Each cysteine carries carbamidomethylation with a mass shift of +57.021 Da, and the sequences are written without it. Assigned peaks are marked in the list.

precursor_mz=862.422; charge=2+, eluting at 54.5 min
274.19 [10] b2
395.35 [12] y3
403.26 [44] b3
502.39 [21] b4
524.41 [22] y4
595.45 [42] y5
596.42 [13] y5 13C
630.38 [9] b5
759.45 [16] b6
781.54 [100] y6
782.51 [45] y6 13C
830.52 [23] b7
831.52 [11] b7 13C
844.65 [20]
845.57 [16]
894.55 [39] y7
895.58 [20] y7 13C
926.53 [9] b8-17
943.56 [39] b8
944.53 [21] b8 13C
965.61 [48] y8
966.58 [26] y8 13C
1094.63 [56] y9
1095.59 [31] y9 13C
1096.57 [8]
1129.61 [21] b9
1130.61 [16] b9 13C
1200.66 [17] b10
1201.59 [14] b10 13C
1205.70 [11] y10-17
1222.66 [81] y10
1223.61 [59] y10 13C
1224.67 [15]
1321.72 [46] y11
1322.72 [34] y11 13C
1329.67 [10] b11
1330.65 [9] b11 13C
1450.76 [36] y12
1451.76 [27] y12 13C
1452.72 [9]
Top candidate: CLEVQEAIWAETFK [99%]
Mods: only the fixed ones | Formula: C78H118N18O24S | Theoretical neutral mass: 1722.8287 Da | Intensity explained: 94% | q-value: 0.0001 | Species: Chlamydomonas reinhardtii

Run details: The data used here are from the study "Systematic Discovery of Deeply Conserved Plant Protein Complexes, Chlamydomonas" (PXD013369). Sample: Chlamydomonas reinhardtii. The sample: run type: fraction series; material: whole cells; fraction: 50. The proteins were cleaved with trypsin. Fragmentation by CID. Fragments were measured at unit resolution, so match them within 0.5 m/z.